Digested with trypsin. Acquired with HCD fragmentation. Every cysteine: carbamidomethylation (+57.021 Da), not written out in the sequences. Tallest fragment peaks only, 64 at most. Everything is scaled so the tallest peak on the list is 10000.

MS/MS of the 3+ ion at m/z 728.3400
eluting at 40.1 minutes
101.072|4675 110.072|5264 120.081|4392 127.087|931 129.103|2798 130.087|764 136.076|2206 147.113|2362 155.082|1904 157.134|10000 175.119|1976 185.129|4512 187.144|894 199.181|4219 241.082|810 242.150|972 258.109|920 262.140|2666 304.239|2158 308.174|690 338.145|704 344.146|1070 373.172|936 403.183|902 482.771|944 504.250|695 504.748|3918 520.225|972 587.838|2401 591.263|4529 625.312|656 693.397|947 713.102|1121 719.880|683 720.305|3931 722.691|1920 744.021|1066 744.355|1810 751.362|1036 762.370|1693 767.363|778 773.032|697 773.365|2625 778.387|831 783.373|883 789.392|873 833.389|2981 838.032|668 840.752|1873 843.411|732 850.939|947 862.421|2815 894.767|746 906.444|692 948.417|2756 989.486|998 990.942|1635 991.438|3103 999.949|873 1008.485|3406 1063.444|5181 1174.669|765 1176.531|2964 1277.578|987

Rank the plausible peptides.
- ALQEAHQQTLDDLQ[+0.9840]AEEDK	very high

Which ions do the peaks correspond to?
imm. Q at 101.072; imm. H at 110.072; y1-H2O at 129.103; y1-NH3 at 130.087; y1 at 147.113; a2 at 157.134; b2 at 185.129; internal LQ at 242.150; internal QE at 258.109; y2 at 262.140; internal EAH at 338.145; internal LDD at 344.146; y3-H2O at 373.172; b9++ at 504.250; y4 at 520.225; y5 at 591.263; y6 at 720.305; b7 at 778.387; y7 at 833.389; b8 at 906.444; y8 at 948.417; b9-H2O at 989.486; y17-H2O++ at 990.942; y17-NH3++ at 991.438; y17++ at 999.949; y9 at 1063.444; y10 at 1176.531; y11 at 1277.578

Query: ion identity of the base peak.
The ion a2 accounts for m/z 157.134: the first 2 residues (AL), charge 1+, minus CO.